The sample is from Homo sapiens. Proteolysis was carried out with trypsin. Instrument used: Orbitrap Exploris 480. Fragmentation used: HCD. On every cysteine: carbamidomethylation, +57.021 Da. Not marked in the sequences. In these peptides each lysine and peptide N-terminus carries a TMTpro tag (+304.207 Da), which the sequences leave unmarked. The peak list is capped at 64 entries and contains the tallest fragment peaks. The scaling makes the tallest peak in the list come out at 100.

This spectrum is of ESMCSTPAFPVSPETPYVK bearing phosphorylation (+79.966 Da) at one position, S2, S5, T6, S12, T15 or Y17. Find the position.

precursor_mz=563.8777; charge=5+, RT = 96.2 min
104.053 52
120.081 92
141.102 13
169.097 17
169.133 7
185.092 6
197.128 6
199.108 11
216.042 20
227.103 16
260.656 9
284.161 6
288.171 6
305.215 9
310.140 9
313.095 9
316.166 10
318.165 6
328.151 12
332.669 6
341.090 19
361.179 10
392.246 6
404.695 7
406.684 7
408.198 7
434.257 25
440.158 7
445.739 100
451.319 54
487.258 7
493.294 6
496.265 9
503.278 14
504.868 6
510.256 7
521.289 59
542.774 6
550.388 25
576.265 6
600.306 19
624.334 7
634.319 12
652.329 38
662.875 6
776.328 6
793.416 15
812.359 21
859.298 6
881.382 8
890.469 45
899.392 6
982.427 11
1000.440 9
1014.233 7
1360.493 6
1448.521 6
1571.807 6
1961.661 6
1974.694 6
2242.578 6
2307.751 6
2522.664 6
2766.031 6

A fit to y4^2+ at 445.739, y3 at 793.416 and y4 at 890.469 is obtained with Y17 and not with T15. Evidence: y4^2+ at 445.739, y3 at 793.416 and y4 at 890.469. Fits Y17. Does not fit S12. Modification at Y17 explains y4^2+ at 445.739, y3 at 793.416 and y4 at 890.469; modification at T6 does not. Result: site Y17, ESMCSTPAFPVSPETPY[Phospho]VK.

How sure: almost certain, 99%
Explained peaks: 104.053 [imm(M)] | 120.081 [imm(F)] | 141.102 [internal PA-CO] | 169.097 [internal PA] | 169.133 [internal PV-CO] | 185.092 [internal SP] | 197.128 [internal PV] | 199.108 [internal TP] | 216.042 [imm(Y(ph))] | 227.103 [internal PE] | 284.161 [internal PVS] | 305.215 [cleaved tag] | 310.140 [internal PET-H2O] | 313.095 [internal PY[Phospho]-CO] | 316.166 [internal PAF] | 328.151 [internal PET] | 341.090 [internal PY[Phospho]] | 434.257 [b1] | 440.158 [internal PY[Phospho]V] | 445.739 [y4^2+] | 451.319 [y1] | 487.258 [y5-H2O^2+] | 493.294 [a2] | 496.265 [y5^2+] | 503.278 [b2-H2O] | 510.256 [internal PVSPE] | 521.289 [b2] | 550.388 [y2] | 600.306 [y7-H2O^2+] | 624.334 [a3] | 634.319 [b3-H2O] | 652.329 [b3] | 793.416 [y3] | 812.359 [b4] | 881.382 [b5-H2O] | 890.469 [y4] | 899.392 [b5] | 982.427 [b6-H2O] | 1000.440 [b6]